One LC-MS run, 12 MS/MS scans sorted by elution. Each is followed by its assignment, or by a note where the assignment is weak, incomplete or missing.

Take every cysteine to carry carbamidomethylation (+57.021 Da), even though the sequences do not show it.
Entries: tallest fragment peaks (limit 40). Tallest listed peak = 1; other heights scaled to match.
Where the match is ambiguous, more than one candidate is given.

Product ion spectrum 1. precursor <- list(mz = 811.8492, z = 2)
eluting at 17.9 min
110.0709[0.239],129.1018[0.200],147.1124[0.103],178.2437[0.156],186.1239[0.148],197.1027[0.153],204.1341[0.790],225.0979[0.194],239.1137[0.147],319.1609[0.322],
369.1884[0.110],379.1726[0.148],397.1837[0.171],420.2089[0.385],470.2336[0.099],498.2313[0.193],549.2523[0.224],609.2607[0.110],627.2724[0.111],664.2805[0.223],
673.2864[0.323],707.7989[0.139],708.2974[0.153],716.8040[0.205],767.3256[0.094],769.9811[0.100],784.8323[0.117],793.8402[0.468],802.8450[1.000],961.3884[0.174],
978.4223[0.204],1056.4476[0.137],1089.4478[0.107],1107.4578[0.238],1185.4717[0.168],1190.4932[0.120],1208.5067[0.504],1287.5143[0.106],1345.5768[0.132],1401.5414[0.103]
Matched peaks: none made
Putative IDs: no reliable match

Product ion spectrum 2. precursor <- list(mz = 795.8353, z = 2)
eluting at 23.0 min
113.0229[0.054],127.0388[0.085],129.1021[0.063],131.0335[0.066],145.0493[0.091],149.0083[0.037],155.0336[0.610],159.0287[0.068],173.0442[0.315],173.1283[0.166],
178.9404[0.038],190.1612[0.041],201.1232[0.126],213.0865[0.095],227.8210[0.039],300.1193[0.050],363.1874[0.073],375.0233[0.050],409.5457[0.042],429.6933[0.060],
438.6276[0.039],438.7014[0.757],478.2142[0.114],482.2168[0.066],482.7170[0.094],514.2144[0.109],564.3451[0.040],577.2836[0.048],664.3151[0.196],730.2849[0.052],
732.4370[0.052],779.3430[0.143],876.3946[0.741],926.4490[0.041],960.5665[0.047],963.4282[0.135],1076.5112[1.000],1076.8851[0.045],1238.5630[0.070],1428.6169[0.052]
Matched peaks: none made
Putative IDs: unassigned

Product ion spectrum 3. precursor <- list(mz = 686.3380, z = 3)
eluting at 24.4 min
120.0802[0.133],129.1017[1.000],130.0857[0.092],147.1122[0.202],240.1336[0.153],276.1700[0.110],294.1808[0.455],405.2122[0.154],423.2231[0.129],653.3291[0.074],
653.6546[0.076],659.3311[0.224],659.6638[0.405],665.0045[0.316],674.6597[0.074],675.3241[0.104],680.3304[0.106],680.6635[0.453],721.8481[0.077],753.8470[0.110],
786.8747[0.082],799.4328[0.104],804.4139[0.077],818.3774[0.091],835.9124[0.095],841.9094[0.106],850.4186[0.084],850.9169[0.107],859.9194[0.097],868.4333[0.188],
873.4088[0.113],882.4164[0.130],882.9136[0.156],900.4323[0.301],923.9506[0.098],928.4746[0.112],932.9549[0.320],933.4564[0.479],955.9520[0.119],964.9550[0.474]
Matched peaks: y1 +K 147.1122, y2 +F 294.1808, y3 +E 423.2231, y6 +TFK 799.4328, y7 +E 928.4746, y13++ 835.9124, y14++ +E 900.4323, y15++ +E 964.9550, b12++ 753.8470, b14++ +KE 882.4164, b15++ +F 955.9520, y1-H2O 129.1017, y1-NH3 130.0857, y2-H2O 276.1700, y3-H2O 405.2122, y14-CH4SO++ 868.4333, y15-CH4SO++ 932.9549, b2-H2O 240.1336, b14-H2O++ 873.4088, p-CH4SO+++ 665.0045, p-H2O+++ 680.3304, p-NH3+++ 680.6635, immonium F 120.0802, b14++ 13C 882.9136, y15-CH4SO++ 13C 933.4564
Putative IDs:
1) KEEERPNM(+15.99)VETFKEFK [confident, 99%]

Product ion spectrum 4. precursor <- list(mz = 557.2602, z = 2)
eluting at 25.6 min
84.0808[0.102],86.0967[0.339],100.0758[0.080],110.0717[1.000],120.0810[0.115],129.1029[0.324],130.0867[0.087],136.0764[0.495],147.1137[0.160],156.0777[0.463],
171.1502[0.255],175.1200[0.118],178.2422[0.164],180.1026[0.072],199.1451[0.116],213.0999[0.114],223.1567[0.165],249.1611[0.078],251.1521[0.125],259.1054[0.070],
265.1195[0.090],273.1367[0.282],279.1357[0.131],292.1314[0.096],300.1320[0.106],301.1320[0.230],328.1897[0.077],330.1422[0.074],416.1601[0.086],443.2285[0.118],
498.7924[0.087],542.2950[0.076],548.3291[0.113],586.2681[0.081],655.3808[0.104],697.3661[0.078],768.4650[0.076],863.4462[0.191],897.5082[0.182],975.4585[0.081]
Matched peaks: none made
Putative IDs: no confident match

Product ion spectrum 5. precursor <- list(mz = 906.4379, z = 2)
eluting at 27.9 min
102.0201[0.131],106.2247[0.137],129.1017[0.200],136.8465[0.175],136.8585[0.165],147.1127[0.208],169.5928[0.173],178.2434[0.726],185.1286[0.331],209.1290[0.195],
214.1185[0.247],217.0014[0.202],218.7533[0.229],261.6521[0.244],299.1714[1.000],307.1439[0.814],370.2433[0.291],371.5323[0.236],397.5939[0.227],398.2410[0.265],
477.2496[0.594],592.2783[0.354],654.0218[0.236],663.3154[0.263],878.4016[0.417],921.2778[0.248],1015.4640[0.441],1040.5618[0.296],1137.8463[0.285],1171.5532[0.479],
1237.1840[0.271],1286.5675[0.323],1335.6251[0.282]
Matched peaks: none made
Putative IDs: unknown

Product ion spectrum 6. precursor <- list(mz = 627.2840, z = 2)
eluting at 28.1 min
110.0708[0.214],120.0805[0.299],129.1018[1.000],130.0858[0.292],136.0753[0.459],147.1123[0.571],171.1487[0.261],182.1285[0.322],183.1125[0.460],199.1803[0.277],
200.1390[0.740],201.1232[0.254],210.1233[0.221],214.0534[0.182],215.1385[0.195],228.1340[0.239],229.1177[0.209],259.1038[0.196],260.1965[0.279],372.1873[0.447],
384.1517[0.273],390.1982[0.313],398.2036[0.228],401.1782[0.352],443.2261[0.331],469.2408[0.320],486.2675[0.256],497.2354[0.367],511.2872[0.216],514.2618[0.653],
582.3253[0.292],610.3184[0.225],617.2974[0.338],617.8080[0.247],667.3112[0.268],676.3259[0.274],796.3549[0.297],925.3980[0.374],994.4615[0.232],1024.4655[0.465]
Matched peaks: none made
Putative IDs: unknown

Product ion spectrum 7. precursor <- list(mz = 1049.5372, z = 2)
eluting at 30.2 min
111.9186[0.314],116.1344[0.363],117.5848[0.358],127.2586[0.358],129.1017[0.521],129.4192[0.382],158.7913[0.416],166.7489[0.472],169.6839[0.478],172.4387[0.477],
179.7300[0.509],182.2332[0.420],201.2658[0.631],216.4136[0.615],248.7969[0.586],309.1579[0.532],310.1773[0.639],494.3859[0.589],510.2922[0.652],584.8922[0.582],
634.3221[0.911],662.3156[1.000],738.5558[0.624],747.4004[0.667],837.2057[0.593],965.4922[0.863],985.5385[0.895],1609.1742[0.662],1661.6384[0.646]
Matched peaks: none made
Putative IDs: none found

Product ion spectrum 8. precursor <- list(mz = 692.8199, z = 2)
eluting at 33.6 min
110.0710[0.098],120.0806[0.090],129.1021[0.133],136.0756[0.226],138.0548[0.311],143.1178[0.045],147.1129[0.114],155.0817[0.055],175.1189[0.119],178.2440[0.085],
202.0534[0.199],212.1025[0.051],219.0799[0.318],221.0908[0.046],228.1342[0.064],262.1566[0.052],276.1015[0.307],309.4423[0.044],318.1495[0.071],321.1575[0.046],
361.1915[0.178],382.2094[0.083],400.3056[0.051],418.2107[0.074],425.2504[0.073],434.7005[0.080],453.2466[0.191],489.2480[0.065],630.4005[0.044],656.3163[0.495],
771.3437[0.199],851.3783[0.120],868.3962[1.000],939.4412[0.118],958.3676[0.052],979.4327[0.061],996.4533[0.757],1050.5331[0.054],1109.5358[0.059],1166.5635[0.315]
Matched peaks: none made
Putative IDs: none found

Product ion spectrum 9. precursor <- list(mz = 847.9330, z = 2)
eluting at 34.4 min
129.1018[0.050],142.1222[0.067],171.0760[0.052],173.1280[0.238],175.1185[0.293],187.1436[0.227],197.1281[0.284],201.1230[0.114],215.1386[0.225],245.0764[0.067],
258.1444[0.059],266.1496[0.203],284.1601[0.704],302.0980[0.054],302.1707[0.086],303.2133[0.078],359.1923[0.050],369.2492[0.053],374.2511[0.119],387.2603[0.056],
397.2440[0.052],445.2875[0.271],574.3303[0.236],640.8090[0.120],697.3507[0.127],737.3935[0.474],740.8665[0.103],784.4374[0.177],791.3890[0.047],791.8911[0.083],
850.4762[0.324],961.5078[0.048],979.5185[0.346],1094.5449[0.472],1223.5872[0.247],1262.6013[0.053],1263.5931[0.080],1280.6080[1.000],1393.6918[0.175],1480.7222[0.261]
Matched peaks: y1 +R 175.1185, y11 1280.6080, y11++ 640.8090, y12 +I 1393.6918, y12++ 697.3507, y13 +S 1480.7222, y13++ 740.8665, b2 +TL 215.1386, b3 +S 302.1707, y11-H2O 1262.6013, y11-NH3 1263.5931, b2-H2O 197.1281, b3-H2O 284.1601, b4-H2O 397.2440, a2 187.1436, LS-CO internal 173.1280, LS internal 201.1230, VGT internal 258.1444
Putative IDs:
1) TLSIVGTRNCTPYGR [leaning, 75%]

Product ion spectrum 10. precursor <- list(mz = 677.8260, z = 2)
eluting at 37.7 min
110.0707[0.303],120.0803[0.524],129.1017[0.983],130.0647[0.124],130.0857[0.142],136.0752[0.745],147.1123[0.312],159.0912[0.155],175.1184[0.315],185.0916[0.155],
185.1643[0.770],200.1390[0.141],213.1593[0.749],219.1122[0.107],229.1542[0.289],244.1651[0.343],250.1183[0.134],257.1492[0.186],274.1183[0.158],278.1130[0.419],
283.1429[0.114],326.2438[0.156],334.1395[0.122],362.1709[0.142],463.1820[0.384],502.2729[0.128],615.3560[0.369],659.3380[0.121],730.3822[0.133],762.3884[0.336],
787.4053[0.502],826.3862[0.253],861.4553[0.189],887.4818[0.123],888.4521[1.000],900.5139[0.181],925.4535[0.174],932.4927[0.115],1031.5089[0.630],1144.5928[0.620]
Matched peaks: none made
Putative IDs: none found

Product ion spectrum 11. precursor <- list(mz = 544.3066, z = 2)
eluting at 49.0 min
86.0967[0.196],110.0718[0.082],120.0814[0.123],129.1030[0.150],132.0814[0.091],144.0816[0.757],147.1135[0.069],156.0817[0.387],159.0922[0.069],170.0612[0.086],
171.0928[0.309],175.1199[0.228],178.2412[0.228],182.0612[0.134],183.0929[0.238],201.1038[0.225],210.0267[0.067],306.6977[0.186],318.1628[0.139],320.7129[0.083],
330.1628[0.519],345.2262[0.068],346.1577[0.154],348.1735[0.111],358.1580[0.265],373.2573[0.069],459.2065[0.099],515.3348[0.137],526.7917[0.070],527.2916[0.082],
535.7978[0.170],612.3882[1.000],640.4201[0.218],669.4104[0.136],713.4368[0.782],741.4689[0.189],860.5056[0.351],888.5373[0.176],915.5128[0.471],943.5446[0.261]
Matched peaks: none made
Putative IDs: not identified

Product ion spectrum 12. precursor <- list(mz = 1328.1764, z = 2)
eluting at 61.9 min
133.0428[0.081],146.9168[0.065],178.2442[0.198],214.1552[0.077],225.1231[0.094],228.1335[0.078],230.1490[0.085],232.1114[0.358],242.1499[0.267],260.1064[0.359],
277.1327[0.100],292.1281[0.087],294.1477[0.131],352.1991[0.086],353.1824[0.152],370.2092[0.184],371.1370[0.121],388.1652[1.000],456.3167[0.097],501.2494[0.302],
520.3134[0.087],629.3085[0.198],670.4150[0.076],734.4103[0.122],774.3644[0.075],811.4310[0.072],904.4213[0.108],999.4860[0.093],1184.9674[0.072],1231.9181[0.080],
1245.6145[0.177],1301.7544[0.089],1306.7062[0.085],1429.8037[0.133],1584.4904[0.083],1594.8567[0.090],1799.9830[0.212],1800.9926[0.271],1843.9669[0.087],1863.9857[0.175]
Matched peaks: y2 +M(+15.99)K 294.1477, y4 +LL 520.3134, y6 +DV 734.4103, y15 1594.8567, y18 +PTA 1863.9857, b2 +CV 260.1064, b3 +Q 388.1652, b4 +I 501.2494, b5 +Q 629.3085, y2-CH4SO 230.1490, y4-CH4SO 456.3167, y6-CH4SO 670.4150, y12-CH4SO 1301.7544, y14-CH4SO 1429.8037, y18-CH4SO 1799.9830, b3-NH3 371.1370, b6-H2O 774.3644, a1 133.0428, a2 232.1114, QI-CO internal 214.1552, VQ internal 228.1335, QI internal 242.1499, QY internal 292.1281, QIQ internal 370.2092, y18-CH4SO 13C 1800.9926
Putative IDs:
1) CVQIQYPTATGAGFNSIIDVLLM(+15.99)K [fairly confident, 90%]

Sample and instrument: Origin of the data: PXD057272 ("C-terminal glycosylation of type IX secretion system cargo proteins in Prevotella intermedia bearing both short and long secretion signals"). This one is from Prevotella intermedia ATCC 25611 = DSM 20706. Recorded for this sample: strain: ATCC 25611; medium: brain-heart infusion and tryptic soy broth with hemin, vitamin K and cysteine; time: 24 h growth. For digestion, trypsin was used. Spectra from Orbitrap Fusion Lumos.